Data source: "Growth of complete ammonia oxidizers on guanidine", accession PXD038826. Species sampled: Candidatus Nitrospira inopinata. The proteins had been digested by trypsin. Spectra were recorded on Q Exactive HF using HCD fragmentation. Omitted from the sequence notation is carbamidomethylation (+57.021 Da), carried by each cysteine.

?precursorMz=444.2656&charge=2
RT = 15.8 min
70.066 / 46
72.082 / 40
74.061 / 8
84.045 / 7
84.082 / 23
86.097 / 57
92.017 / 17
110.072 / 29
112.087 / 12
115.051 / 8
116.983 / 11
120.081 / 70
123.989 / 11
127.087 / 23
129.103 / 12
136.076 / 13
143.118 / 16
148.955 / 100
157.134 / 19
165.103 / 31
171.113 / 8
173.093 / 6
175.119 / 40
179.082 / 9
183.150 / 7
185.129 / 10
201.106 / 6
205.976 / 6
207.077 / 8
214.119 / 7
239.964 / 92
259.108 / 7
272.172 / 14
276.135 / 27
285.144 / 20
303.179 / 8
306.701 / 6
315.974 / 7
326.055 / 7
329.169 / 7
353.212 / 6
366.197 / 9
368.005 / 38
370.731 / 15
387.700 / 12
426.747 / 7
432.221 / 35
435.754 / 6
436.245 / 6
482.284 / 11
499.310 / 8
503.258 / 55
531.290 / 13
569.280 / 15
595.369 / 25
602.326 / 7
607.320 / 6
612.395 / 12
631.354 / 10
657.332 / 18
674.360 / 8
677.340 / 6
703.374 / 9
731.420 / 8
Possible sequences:
#1 FQLARPR (highly likely)
PTMs: none
Formula: C40H66N14O9
Monoisotopic mass: 886.5137 Da
Backbone bonds with an ion: 5 of 6
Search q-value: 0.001
Observed mass: 886.517 Da
Residues the ladder does not order: A4-R5
Interpreted peaks:
Imm-P: 70.066
Imm-Q-NH3: 84.045
Imm-L/I: 86.097
Imm-R-NH3: 112.087
Imm-F: 120.081
y1: 175.119
b2-NH3: 259.108
y2: 272.172
b2: 276.135
y5^2: 306.701
y6^2: 370.731
prec-NH3^2: 435.754
y4-NH3: 482.284
y4: 499.310
y5-NH3: 595.369
y5: 612.395